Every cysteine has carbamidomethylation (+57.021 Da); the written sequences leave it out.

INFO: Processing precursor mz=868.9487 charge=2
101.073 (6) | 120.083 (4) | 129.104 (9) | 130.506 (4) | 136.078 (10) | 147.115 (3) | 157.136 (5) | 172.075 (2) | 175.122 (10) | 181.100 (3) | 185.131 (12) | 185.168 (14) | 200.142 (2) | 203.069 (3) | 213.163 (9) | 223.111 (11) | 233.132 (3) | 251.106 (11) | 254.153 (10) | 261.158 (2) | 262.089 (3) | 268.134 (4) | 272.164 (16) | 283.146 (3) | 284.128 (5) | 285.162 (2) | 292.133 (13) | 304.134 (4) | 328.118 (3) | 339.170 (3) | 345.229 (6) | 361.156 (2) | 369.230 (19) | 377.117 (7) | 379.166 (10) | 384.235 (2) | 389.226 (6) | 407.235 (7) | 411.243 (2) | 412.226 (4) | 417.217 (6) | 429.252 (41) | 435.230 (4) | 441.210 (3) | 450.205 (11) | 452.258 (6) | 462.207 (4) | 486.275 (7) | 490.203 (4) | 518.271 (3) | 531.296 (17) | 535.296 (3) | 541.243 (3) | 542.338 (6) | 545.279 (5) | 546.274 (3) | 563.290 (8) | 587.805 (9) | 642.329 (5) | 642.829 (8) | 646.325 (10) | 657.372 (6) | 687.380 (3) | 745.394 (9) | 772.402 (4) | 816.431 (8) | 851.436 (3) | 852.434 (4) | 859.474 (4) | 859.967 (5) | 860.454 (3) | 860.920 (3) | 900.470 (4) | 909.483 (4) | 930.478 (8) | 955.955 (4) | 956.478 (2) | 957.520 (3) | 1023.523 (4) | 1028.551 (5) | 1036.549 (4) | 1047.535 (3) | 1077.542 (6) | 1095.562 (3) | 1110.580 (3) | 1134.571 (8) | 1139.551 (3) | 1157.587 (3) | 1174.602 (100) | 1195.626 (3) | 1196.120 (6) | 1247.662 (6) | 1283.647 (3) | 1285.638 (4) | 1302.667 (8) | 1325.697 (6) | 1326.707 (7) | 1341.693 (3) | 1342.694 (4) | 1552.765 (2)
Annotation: [(101.073, "imm. Q"), (120.083, "imm. F"), (136.078, "imm. Y"), (157.136, "a2"), (175.122, "y1"), (185.131, "b2"), (223.111, "int. SY-CO"), (251.106, "int. SY"), (254.153, "b3-H2O"), (272.164, "b3"), (285.162, "int. NAV"), (292.133, "int. YQ"), (345.229, "y3"), (361.156, "int. SYQ-H2O"), (379.166, "int. SYQ"), (407.235, "a4"), (417.217, "b4-H2O"), (435.230, "b4"), (450.205, "int. ASYQ"), (531.296, "y5"), (535.296, "a5"), (545.279, "b5-H2O"), (563.290, "b5"), (587.805, "y11++"), (642.329, "b6-H2O"), (642.829, "y12-H2O++"), (646.325, "y6"), (745.394, "y7"), (816.431, "y8"), (930.478, "y9"), (1077.542, "y10"), (1174.602, "y11"), (1285.638, "y12-NH3"), (1302.667, "y12"), (1552.765, "y14")]
What it could be:
1. IASYQPFNAVDGEGIR (prob. 99%)
Mods: none
Theoretical neutral mass: 1735.8529 Da
Precursor mass error: +17.2 ppm
Intensity explained: 53%
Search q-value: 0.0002
Protein: Anaerobic ribonucleoside-triphosphate reductase-activating protein (nrdG, A0A1D2LJR9)
Position in protein: 19-34

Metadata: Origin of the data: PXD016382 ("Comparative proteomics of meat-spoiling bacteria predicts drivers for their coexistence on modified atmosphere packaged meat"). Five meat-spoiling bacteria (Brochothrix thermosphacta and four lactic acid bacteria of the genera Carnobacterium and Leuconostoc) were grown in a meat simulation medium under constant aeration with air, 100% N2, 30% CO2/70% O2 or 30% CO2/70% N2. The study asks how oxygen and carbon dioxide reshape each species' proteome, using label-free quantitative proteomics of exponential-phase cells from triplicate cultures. Sample conditions: material: bacterial cells; medium: meat simulation medium; time: exponential growth phase. Digested with trypsin. MS2 spectra: HCD, acquired on Q Exactive HF-X.